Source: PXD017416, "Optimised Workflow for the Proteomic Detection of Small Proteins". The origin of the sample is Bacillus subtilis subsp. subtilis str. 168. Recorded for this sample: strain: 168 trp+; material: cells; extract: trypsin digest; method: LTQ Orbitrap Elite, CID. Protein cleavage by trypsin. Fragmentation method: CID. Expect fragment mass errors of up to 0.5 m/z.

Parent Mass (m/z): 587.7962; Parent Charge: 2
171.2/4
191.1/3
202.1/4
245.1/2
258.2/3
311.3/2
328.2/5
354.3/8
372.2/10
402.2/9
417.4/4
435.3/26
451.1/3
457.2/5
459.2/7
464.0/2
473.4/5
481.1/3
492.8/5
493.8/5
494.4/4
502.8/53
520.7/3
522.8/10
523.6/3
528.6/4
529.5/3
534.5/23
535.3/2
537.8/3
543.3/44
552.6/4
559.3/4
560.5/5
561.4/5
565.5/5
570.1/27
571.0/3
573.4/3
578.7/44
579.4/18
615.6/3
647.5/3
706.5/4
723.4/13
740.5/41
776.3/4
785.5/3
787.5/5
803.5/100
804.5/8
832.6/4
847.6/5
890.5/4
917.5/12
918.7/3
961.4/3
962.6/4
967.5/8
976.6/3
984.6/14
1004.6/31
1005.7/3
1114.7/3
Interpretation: AVSNPDRPFTA
Match confidence: confident
Formula: C51H79N15O17
Theoretical neutral mass: 1173.5778 Da
Explained intensity: 71%
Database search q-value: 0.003
Protein match: Phosphoglycerate kinase (pgk, P40924)
Position in protein: 181-191
Species: Bacillus subtilis
Precursor neutral mass: 1173.578 Da
Labelled peaks:
| m/z | ion |
|---|---|
| 171.2 | b(2) |
| 191.1 | y(2) |
| 258.2 | b(3) |
| 354.3 | b(4)-H2O |
| 372.2 | b(4) |
| 402.2 | y(7)++ |
| 417.4 | y(4)-H2O |
| 435.3 | y(4) |
| 502.8 | y(9)++ |
| 534.5 | b(10)-H2O++ |
| 543.3 | b(10)++ or y(10)-H2O++ |
| 573.4 | y(5)-H2O |
| 578.7 | p-H2O++ |
| 706.5 | y(6) |
| 723.4 | b(7)-NH3 |
| 740.5 | b(7) |
| 785.5 | y(7)-H2O |
| 803.5 | y(7) |
| 804.5 | y(7) iso1 |
| 917.5 | y(8) |
| 918.7 | y(8) iso1 |
| 967.5 | b(9)-NH3 |
| 984.6 | b(9) |
| 1004.6 | y(9) |
| 1005.7 | y(9) iso1 |